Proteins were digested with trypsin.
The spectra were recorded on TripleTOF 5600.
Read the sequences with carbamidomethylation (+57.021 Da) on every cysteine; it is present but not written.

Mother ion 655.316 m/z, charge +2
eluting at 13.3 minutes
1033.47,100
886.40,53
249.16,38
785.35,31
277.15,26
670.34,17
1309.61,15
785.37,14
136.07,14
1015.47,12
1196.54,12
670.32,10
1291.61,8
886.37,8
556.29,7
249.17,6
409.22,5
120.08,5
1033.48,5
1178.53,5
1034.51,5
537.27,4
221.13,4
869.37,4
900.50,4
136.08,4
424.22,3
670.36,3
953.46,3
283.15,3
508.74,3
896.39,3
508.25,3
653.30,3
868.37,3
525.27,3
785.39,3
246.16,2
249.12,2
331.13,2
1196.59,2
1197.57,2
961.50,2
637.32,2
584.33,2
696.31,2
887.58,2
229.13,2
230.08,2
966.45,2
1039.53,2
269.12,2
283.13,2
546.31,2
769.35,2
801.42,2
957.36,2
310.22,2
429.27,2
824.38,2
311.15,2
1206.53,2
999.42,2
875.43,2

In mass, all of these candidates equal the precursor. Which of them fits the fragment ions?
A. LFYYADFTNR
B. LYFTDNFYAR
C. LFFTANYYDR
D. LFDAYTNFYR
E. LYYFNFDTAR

Best fit: B

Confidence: very strong
Interpreted peaks: 120.08 (immonium F), 136.07 (immonium Y), 229.13 (y2-NH3), 230.08 (internal DN), 246.16 (y2), 249.16 (a2), 277.15 (b2), 409.22 (y3), 424.22 (b3), 525.27 (b4), 556.29 (y4), 653.30 (y5-NH3), 670.34 (y5), 785.35 (y6), 869.37 (y7-NH3), 886.40 (y7), 1015.47 (y8-H2O), 1033.47 (y8), 1178.53 (y9-H2O), 1196.54 (y9), 1309.61 (p)